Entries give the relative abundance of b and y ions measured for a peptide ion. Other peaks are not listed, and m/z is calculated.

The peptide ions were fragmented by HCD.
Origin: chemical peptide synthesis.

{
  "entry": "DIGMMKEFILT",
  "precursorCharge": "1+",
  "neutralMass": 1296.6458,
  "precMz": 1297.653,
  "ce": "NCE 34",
  "ms2": [[229.1183, 110, "b2"], [286.1397, 999, "b3"], [417.1802, 743, "b4"], [548.2207, 323, "b5"], [676.3157, 154, "b6"], [750.4396, 97, "y6"], [805.3583, 887, "b7"], [881.4801, 47, "y7"], [952.4267, 640, "b8"], [1065.5107, 284, "b9"], [1069.5420, 17, "y9"], [1178.5948, 99, "b10"]]
}

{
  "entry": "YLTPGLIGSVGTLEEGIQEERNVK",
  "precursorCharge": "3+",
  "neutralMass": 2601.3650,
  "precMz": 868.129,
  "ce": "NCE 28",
  "ms2": [[147.1128, 78, "y1"], [277.1547, 610, "b2"], [378.2024, 268, "b3"], [645.3607, 90, "b6"], [645.3679, 90, "y5"], [801.4101, 165, "y14(2+)"], [850.9443, 85, "y15(2+)"], [894.4603, 131, "y16(2+)"], [922.9711, 757, "y17(2+)"], [979.5131, 501, "y18(2+)"], [1036.0552, 109, "y19(2+)"], [1064.5659, 230, "y20(2+)"], [1113.0923, 999, "y21(2+)"], [1163.6161, 226, "y22(2+)"], [1179.1028, 133, "b22(2+)"]]
}

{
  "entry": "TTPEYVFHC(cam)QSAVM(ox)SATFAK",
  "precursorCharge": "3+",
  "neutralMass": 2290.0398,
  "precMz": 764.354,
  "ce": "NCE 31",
  "ms2": [[147.1128, 301, "y1"], [183.1128, 43, "y3(2+)"], [203.1026, 980, "b2"], [218.1499, 326, "y2"], [365.2183, 274, "y3"], [435.7231, 62, "y8(2+)"], [466.2660, 228, "y4"], [537.3031, 111, "y5"], [592.2613, 42, "b5"], [624.3351, 401, "y6"], [658.8023, 85, "y12(2+)"], [691.3297, 267, "b6"], [727.3318, 270, "y13(2+)"], [771.3705, 466, "y7"], [800.8660, 285, "y14(2+)"], [850.4001, 170, "y15(2+)"], [870.4390, 275, "y8"], [931.9318, 698, "y16(2+)"], [941.4761, 183, "y9"], [996.4531, 325, "y17(2+)"], [1028.5081, 271, "y10"], [1044.9795, 999, "y18(2+)"], [1095.5034, 58, "y19(2+)"], [1156.5667, 102, "y11"], [1316.5973, 185, "y12"], [1453.6562, 93, "y13"], [1600.7246, 58, "y14"]]
}

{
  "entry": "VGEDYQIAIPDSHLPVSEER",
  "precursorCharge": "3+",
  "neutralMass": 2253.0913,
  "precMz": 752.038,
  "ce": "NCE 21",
  "ms2": [[157.0972, 54, "b2"], [175.1190, 33, "y1"], [286.1397, 79, "b3"], [304.1616, 38, "y2"], [401.1667, 111, "b4"], [520.2361, 22, "y4"], [527.2698, 177, "y9(2+)"], [564.2300, 94, "b5"], [584.7833, 22, "y10(2+)"], [619.3046, 21, "y5"], [633.3097, 999, "y11(2+)"], [689.8517, 277, "y12(2+)"], [692.2886, 123, "b6"], [713.3359, 63, "b13(2+)"], [716.3574, 296, "y6"], [725.3702, 778, "y13(2+)"], [769.8779, 109, "b14(2+)"], [781.9123, 440, "y14(2+)"], [805.3727, 155, "b7"], [829.4414, 42, "y7"], [845.9416, 268, "y15(2+)"], [876.4098, 109, "b8"], [927.4733, 172, "y16(2+)"], [975.9758, 20, "b18(2+)"], [984.9867, 110, "y17(2+)"], [989.4938, 177, "b9"], [1049.5081, 62, "y18(2+)"], [1078.0188, 130, "y19(2+)"], [1201.5735, 29, "b11"], [1265.6121, 50, "y11"]]
}

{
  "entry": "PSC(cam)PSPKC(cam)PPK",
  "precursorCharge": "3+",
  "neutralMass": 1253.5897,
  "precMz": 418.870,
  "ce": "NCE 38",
  "ms2": [[147.1128, 330, "y1"], [185.0921, 268, "b2"], [244.1656, 397, "y2"], [341.2183, 999, "y3"], [345.1227, 214, "b3"], [363.7020, 120, "y6(2+)"], [455.7444, 122, "y8(2+)"], [501.2490, 221, "y4"], [726.3967, 351, "y6"], [813.4287, 124, "y7"], [910.4815, 238, "y8"]]
}

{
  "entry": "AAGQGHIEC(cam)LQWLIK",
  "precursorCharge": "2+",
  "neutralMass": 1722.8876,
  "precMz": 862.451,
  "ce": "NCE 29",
  "ms2": [[143.0815, 125, "b2"], [147.1128, 483, "y1"], [260.1969, 684, "y2"], [328.1616, 52, "b4"], [373.2809, 327, "y3"], [385.1830, 31, "b5"], [519.2453, 139, "b10(2+)"], [522.2419, 631, "b6"], [559.3602, 445, "y4"], [583.2746, 570, "b11(2+)"], [635.3260, 458, "b7"], [670.3632, 364, "y10(2+)"], [676.3142, 701, "b12(2+)"], [687.4188, 162, "y5"], [698.8739, 245, "y11(2+)"], [732.8563, 255, "b13(2+)"], [764.3686, 292, "b8"], [791.4139, 438, "y13(2+)"], [800.5029, 55, "y6"], [826.9325, 92, "y14(2+)"], [924.3992, 256, "b9"], [960.5335, 230, "y7"], [1037.4833, 299, "b10"], [1089.5762, 684, "y8"], [1165.5419, 999, "b11"], [1202.6602, 508, "y9"], [1339.7191, 127, "y10"], [1351.6212, 282, "b12"], [1396.7406, 229, "y11"], [1464.7052, 262, "b13"], [1577.7893, 57, "b14"]]
}

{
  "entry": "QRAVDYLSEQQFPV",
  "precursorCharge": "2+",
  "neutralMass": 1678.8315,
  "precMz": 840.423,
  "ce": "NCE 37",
  "ms2": [[215.1390, 999, "y2"], [285.1670, 31, "b2"], [356.2041, 18, "b3"], [362.2074, 68, "y3"], [423.7271, 15, "b7(2+)"], [455.2725, 46, "b4"], [467.2431, 20, "b8(2+)"], [531.7643, 13, "b9(2+)"], [570.2994, 397, "b5"], [595.7936, 7, "b10(2+)"], [659.8229, 8, "b11(2+)"], [733.3572, 188, "b12(2+)"], [733.3628, 188, "b6"], [846.4468, 211, "b7"], [933.4789, 97, "b8"], [1062.5215, 184, "b9"], [1190.5801, 88, "b10"], [1318.6385, 77, "b11"], [1465.7070, 35, "b12"]]
}

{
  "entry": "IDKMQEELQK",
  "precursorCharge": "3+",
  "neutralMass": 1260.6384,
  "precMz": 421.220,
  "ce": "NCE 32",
  "ms2": [[147.1128, 857, "y1"], [229.1183, 98, "b2"], [275.1714, 448, "y2"], [357.2133, 41, "b3"], [373.1811, 38, "b6(2+)"], [388.2554, 544, "y3"], [437.7024, 12, "b7(2+)"], [453.2235, 36, "y7(2+)"], [488.2537, 50, "b4"], [517.2710, 626, "y8(2+)"], [558.2737, 25, "b9(2+)"], [574.7844, 811, "y9(2+)"], [616.3123, 35, "b5"], [646.3406, 454, "y5"], [745.3549, 36, "b6"], [774.3992, 511, "y6"], [874.3975, 164, "b7"], [905.4397, 999, "y7"], [987.4816, 8, "b8"]]
}

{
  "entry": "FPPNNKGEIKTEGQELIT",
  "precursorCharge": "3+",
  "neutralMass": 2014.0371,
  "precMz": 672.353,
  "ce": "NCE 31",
  "ms2": [[120.0655, 433, "y1"], [233.1496, 329, "y2"], [245.1284, 462, "b2"], [499.2587, 42, "b9(2+)"], [678.3513, 47, "b12(2+)"], [706.8621, 46, "b13(2+)"], [770.8914, 291, "b14(2+)"], [835.4127, 999, "b15(2+)"], [884.4261, 109, "b8"], [885.9653, 106, "y16(2+)"], [891.9547, 818, "b16(2+)"], [948.4967, 113, "b17(2+)"], [997.5101, 123, "b9"], [1540.7754, 38, "b14"]]
}

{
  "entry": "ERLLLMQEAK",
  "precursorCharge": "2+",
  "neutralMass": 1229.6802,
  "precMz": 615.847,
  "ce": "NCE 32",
  "ms2": [[147.1128, 616, "y1"], [218.1499, 994, "y2"], [286.1510, 127, "b2"], [347.1925, 166, "y3"], [378.7255, 70, "b6(2+)"], [399.2350, 34, "b3"], [442.7548, 101, "b7(2+)"], [475.2511, 105, "y4"], [507.2761, 149, "b8(2+)"], [512.3191, 185, "b4"], [551.3260, 387, "y9(2+)"], [606.2916, 200, "y5"], [625.4032, 547, "b5"], [719.3756, 138, "y6"], [756.4437, 641, "b6"], [832.4597, 69, "y7"], [884.5023, 540, "b7"], [945.5438, 107, "y8"], [1013.5448, 999, "b8"], [1084.5819, 431, "b9"]]
}

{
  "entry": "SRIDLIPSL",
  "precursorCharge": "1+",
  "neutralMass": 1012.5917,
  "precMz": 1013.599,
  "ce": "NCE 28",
  "ms2": [[244.1404, 49, "b2"], [316.1867, 175, "y3"], [357.2245, 36, "b3"], [429.2708, 37, "y4"], [472.2514, 999, "b4"], [585.3355, 442, "b5"], [698.4196, 825, "b6"], [882.5043, 103, "b8"]]
}

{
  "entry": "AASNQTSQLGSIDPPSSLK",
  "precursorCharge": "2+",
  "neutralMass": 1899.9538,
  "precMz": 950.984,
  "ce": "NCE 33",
  "ms2": [[143.0815, 26, "b2"], [147.1128, 19, "y1"], [230.1135, 16, "b3"], [260.1969, 13, "y2"], [344.1565, 36, "b4"], [347.2289, 31, "y3"], [434.2609, 16, "y4"], [472.2150, 36, "b5"], [531.3137, 78, "y5"], [628.3665, 999, "y6"], [743.3934, 58, "y7"], [943.5095, 24, "y9"], [1000.5309, 111, "y10"], [1113.6150, 56, "y11"], [1328.7056, 37, "y13"], [1429.7533, 29, "y14"]]
}